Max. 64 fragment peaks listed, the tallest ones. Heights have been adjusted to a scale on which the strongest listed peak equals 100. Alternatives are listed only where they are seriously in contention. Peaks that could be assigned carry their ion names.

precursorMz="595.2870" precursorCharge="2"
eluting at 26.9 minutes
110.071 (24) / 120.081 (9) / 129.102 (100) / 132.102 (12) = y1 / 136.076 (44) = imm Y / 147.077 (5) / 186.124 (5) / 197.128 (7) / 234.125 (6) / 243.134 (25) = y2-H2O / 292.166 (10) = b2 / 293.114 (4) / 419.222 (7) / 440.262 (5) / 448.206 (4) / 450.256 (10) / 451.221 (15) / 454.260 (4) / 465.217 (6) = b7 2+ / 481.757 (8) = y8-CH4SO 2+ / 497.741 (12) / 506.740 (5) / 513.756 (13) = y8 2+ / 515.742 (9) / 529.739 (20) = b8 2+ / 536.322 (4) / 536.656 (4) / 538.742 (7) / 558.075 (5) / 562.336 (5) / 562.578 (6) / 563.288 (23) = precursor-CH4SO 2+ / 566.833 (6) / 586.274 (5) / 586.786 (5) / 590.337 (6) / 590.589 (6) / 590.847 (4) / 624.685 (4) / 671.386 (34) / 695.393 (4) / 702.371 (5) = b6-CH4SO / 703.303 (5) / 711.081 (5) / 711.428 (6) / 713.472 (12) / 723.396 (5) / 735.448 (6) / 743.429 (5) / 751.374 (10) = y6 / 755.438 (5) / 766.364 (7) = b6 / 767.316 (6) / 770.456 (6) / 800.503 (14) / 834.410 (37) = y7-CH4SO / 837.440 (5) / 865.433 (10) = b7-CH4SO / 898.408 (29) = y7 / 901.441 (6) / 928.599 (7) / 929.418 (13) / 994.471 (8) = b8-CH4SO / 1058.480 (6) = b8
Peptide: YKM(+15.99)RNGYEL (99%)
Molecular formula: C52H80N14O16S
Precursor error: -0.2 ppm
Bond coverage: 6 of 8
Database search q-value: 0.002
Source protein: Proteasome subunit beta type-2 (PSMB2, P49721)
Residues the ladder does not order: R4-G6

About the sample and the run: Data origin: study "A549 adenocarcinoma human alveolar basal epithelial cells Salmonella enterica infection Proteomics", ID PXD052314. Organisms in this study: Escherichia coli and Homo sapiens. Conditions of this sample: strain: A549; material: cells. Protease treatment was omitted before the peptides were measured. Acquired on Orbitrap Exploris 480 with HCD.